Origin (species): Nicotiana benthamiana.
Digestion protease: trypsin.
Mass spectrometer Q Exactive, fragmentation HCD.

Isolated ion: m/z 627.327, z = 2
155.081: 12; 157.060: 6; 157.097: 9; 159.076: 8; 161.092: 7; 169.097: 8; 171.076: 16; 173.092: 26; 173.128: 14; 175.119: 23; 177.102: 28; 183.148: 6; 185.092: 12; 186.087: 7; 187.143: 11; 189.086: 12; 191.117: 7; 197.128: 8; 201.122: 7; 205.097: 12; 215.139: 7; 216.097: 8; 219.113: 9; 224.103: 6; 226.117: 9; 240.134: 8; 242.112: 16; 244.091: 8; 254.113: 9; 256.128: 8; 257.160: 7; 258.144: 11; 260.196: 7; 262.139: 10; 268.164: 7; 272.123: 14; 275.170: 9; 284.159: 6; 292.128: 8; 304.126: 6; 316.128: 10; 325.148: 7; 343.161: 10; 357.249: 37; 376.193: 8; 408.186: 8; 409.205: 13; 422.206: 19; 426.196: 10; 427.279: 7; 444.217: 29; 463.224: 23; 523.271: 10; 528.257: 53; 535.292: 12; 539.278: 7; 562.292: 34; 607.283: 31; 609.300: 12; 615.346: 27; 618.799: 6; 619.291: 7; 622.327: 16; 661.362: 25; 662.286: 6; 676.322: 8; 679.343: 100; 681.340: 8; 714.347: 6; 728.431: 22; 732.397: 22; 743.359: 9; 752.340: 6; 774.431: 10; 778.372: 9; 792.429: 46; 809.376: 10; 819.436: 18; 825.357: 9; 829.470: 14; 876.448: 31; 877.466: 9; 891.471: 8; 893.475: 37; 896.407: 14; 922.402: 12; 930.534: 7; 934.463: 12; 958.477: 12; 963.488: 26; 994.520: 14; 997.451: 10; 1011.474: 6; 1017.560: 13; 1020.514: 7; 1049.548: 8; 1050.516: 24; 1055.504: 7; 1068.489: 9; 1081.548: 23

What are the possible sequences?
ATSTTLGSLM[Oxidation]QK [99%]

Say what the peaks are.
m/z 679.343: y6
m/z 792.429: y7
m/z 893.475: y8
m/z 876.448: y8-NH3
m/z 615.346: y6-CH4SO
m/z 173.092: b2
m/z 1081.548: y10
m/z 728.431: y7-CH4SO
m/z 422.206: y3
m/z 242.112: b3-H2O
m/z 622.327: y5
m/z 994.520: y9
m/z 1017.560: y10-CH4SO
m/z 535.292: y4
m/z 155.081: b2-H2O
m/z 258.144: y2-NH3
m/z 343.161: b4-H2O
m/z 275.170: y2
m/z 257.160: y2-H2O

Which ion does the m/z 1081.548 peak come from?
At m/z 1081.548: y10, corresponding to the last 10 residues (STTLGSLMQK), charge 1+.

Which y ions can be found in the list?
y2, y3, y4, y5, y6, y7, y8, y9 and y10.

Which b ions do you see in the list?
b2.

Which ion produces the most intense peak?
That peak, m/z 679.343, is y6: the last 6 residues (GSLMQK), charge 1+.